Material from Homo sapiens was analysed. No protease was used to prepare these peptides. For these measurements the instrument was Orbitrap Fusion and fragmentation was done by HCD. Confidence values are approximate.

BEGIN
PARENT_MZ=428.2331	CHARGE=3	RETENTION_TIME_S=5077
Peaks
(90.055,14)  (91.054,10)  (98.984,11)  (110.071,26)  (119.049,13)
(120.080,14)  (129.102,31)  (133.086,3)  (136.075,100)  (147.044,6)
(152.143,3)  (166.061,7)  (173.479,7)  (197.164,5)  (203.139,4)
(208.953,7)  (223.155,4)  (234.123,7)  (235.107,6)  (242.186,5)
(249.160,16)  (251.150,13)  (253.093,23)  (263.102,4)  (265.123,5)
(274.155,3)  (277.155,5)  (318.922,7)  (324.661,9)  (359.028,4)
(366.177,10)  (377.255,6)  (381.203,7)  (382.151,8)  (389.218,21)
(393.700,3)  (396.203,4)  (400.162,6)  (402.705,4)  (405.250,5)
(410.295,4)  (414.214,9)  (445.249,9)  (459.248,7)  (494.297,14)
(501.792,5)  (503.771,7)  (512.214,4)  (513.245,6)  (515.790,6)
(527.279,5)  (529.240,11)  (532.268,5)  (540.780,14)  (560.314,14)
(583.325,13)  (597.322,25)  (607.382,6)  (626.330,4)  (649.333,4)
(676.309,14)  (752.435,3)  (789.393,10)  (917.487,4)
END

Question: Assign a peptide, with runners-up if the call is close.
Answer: YLHDFLKYLA [99%]

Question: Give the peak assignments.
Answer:
Imm-Y 136.075
Imm-H 110.071
b9 2+ 597.322
internal-HD 253.093
a2 249.160
y1 90.055
Imm-F 120.080
y4 494.297
y9 2+ 560.314
b8 2+ 540.780
b5 676.309
internal-LH 251.150
b4 529.240
internal-LHD 366.177
b6 789.393
b3 414.214
b7 2+ 459.248
y8 2+ 503.771
internal-DF-CO 235.107
internal-LHDF 513.245
y5 607.382
internal-HDF 400.162
b4 2+ 265.123
internal-LKY 405.250
b8-NH3 2+ 532.268
b2 277.155
internal-LK 242.186
internal-LH-CO 223.155
b7 917.487
y2 203.139
internal-DF 263.102
b3-H2O 396.203

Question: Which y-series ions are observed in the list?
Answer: y1, y2, y4, y5, y8 and y9.

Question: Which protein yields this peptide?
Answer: Mortality factor 4-like protein 1 (MORF4L1, Q9UBU8), residues 329 to 338; it is shared, with other genes numbering 1.

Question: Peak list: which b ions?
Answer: b2, b3, b4, b5, b6, b7, b8 and b9.

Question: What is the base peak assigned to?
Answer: The ion Imm-Y accounts for m/z 136.075: the immonium ion of tyrosine.